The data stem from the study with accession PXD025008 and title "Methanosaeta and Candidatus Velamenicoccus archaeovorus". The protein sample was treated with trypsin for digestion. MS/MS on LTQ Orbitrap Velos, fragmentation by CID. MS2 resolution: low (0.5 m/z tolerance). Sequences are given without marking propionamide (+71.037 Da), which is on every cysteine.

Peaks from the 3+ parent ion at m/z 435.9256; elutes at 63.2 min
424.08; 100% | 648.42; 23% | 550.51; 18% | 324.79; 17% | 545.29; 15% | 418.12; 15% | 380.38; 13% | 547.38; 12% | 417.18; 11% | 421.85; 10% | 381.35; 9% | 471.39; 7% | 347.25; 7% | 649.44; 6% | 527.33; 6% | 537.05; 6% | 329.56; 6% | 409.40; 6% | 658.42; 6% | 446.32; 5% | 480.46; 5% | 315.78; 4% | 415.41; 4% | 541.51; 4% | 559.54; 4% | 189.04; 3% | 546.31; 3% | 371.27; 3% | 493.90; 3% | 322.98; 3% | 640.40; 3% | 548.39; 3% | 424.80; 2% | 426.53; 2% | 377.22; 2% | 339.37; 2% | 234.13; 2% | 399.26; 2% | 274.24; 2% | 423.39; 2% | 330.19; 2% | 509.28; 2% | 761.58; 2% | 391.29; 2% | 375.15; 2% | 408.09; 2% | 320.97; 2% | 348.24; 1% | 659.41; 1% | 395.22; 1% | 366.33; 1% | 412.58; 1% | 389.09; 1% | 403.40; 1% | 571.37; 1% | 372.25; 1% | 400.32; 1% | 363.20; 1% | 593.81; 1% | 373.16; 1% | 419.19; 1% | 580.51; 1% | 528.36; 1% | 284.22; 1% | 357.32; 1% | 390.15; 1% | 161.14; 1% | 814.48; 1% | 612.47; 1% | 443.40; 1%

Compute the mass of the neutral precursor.
Take the m/z, subtract 1.00728, multiply what remains by 3, and you get 1304.755 Da.

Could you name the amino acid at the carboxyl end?
K, lysine.

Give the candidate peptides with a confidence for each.
1. TSLTAAITTVLSK	secure

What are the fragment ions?
ion	m/z
y(2) +SK	234.13
y(3) +L	347.25
y(4) +V	446.32
y(5) +T	547.38
y(6) +T	648.42
y(6)++	324.79
y(8)++ +AI	417.18
y(11)++ +LTA	559.54
b(2) +TS	189.04
b(6)	545.29
b(7) +I	658.42
b(8)++ +T	380.38
b(10)++ +TV	480.46
y(11)-H2O++	550.51
b(6)-H2O	527.33
b(7)-H2O	640.40
b(8)-H2O++	371.27
b(9)-H2O++	421.85
b(10)-H2O++	471.39
b(6)-H2O M+1	528.36
b(6) M+1	546.31
y(5) M+1	548.39
y(6) M+1	649.44
b(7) M+1	659.41

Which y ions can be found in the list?
y2, y3, y4, y5, y6, y8 and y11.

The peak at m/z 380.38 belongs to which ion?
The peak at m/z 380.38 comes from b(8)++, that is, the first 8 residues (TSLTAAIT), charge 2+.

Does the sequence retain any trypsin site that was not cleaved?
No missed sites.